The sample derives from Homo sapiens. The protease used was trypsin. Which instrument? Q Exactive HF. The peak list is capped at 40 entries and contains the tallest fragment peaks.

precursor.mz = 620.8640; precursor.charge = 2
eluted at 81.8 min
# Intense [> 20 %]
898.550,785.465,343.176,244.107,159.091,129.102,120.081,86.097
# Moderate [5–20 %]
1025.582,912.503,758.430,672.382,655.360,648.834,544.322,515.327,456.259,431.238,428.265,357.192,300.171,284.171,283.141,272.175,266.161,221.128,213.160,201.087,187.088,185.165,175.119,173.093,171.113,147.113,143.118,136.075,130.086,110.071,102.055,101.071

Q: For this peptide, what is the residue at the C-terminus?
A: That is lysine (K).

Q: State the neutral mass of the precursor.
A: The value is 1239.713 Da, the product of (m/z − 1.00728) and 2.

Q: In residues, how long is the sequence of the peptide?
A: Number of residues: 10.

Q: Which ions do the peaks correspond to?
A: y1+ +K 147.113 | y2+ +H 284.171 | y3+ +F 431.238 | y4+ +L 544.322 | y5+ +Q 672.382 | y6+ +I 785.465 | y7+ +L 898.550 | b3+ +VGW 343.176 | b4+ +L 456.259 | y1-NH3+ 130.086 | y2-H2O+ 266.161 | y5-NH3+ 655.360 | a2+ 129.102 | a4+ 428.265 | internal GW 244.107 | internal WL-CO 272.175 | internal WL 300.171 | internal GWL 357.192 | imm(L/I) 86.097 | imm(Q) 101.071 | imm(H) 110.071 | imm(F) 120.081 | imm(W) 159.091

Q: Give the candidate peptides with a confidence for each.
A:
1. VGWLIQLFHK (0.99)

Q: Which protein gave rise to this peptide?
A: Bactericidal permeability-increasing protein (BPI, P17213), residues 182 to 191.

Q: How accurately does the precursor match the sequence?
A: The mass error is +0.5 ppm, as the calculated m/z is 620.8637.